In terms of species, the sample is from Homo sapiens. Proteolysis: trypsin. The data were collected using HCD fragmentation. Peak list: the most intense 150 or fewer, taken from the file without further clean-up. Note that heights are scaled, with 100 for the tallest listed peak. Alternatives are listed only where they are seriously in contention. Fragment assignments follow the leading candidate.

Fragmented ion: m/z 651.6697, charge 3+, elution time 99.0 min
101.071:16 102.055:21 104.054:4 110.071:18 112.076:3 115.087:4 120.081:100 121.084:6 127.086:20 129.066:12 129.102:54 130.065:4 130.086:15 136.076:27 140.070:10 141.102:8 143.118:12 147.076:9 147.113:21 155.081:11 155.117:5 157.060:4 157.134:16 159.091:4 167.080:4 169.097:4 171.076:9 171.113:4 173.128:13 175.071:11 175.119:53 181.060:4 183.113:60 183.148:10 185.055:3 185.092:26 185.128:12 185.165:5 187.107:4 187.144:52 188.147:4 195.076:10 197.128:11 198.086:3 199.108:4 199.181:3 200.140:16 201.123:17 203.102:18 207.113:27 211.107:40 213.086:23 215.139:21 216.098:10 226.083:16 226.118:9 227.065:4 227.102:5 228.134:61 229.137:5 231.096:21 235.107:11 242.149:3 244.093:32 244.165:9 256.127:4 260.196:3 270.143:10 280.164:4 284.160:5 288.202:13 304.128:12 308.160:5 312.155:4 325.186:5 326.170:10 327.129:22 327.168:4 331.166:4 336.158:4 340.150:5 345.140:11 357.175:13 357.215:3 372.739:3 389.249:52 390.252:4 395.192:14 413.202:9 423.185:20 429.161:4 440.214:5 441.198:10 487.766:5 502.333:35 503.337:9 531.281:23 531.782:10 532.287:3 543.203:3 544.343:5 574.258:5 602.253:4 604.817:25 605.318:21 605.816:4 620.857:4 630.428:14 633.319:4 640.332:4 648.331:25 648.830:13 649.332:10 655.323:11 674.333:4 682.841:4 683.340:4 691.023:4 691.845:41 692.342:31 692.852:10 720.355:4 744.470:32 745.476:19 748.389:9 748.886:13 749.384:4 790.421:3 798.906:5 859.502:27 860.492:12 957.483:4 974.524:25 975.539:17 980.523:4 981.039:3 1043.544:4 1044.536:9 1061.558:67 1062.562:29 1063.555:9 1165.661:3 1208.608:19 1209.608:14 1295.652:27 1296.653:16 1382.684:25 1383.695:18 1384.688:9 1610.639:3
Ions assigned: {"175.12": "y1 +R", "288.20": "y2 +I", "389.25": "y3 +T", "502.33": "y4 +I", "630.43": "y5 +K", "744.47": "y6 +N", "372.74": "y6²⁺", "859.50": "y7 +D", "974.52": "y8 +D", "487.77": "y8²⁺", "1061.56": "y9 +S", "531.28": "y9²⁺", "604.82": "y10²⁺ +F", "1295.65": "y11 +S", "648.33": "y11²⁺", "1382.68": "y12 +S", "691.85": "y12²⁺", "748.39": "y13²⁺ +L", "798.91": "y14²⁺ +T", "228.13": "b2 +LN", "357.18": "b3 +E", "1043.54": "y9-H2O", "1044.54": "y9-NH3", "682.84": "y12-H2O²⁺", "211.11": "b2-NH3", "340.15": "b3-NH3", "440.21": "b4-H2O", "441.20": "b4-NH3", "640.33": "b6-H2O", "200.14": "a2", "147.08": "internal SS-CO", "157.06": "internal SS-H2O", "173.13": "internal LS-CO", "175.07": "internal SS", "183.11": "internal LS-H2O", "187.14": "internal TL-CO", "197.13": "internal TL-H2O", "201.12": "internal LS", "203.10": "internal ET-CO", "207.11": "internal SF-CO", "213.09": "internal ET-H2O", "215.14": "internal TL", "216.10": "internal NE-CO", "226.08": "internal NE-H2O", "231.10": "internal ET", "235.11": "internal SF", "244.09": "internal NE", "327.13": "internal NET-H2O", "345.14": "internal NET", "102.06": "immonium E", "120.08": "immonium F", "121.08": "immonium F M+1", "188.15": "internal TL-CO M+1", "229.14": "b2 M+1", "390.25": "y3 M+1", "503.34": "y4 M+1", "531.78": "y9²⁺ M+1", "532.29": "y9²⁺ M+2", "605.32": "y10²⁺ M+1", "605.82": "y10²⁺ M+2", "648.83": "y11²⁺ M+1", "649.33": "y11²⁺ M+2", "683.34": "y12-H2O²⁺ M+1", "692.34": "y12²⁺ M+1", "745.48": "y6 M+1", "748.89": "y13²⁺ M+1", "749.38": "y13²⁺ M+2", "1062.56": "y9 M+1", "1296.65": "y11 M+1", "1383.70": "y12 M+1", "1384.69": "y12 M+2"}
Sequences that fit:
- LNETLSSFSDDNKITIR [0.99]
Bonds covered: 15 of 16
Protein match: Ubiquitin carboxyl-terminal hydrolase 47 (USP47, Q96K76)
Protein's organism: Homo sapiens
Residues whose order the peaks leave open: L1-N2